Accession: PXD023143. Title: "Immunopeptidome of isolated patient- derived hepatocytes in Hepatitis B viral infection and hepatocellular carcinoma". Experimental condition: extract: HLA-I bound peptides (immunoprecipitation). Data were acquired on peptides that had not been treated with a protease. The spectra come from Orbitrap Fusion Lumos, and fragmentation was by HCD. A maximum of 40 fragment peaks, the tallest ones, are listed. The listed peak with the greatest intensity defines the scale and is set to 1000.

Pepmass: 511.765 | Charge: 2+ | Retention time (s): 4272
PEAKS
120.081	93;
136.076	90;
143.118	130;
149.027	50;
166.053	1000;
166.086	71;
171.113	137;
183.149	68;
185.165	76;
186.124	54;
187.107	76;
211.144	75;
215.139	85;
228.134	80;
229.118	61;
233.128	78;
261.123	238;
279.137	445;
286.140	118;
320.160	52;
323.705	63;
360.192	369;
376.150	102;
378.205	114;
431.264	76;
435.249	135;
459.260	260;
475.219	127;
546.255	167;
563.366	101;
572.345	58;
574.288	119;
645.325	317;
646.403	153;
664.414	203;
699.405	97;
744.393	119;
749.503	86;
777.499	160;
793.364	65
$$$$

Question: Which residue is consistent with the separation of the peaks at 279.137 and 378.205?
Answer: They sit 99.068 apart, and that matches valine (V) (residue mass 99.068).

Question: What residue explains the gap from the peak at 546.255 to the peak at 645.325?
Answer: Observed difference: 99.070. Matching residue: valine (V). Residue mass: 99.068.

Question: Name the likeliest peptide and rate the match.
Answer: VADPYVVIM[+15.9949] [99%]

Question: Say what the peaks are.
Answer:
ion	m/z
y1	166.05
y2	279.14
y3	378.21
b2	171.11
b3	286.14
b5	546.26
b6	645.33
b7	744.39
y2-CH4SO	215.14
y4-H2O	459.26
a2	143.12
int PY-CO	233.13
int PY	261.12
int PYV	360.19
int DPY	376.15
int DPYV	475.22
int PYVVI	572.35
immonium Y	136.08

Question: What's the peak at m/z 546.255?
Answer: m/z 546.255, ion b5, the first 5 residues (VADPY), charge 1+.

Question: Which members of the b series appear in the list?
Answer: b2, b3, b5, b6 and b7.

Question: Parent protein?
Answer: Cleavage and polyadenylation specificity factor subunit 1 (CPSF1, Q10570), residues 651 to 659.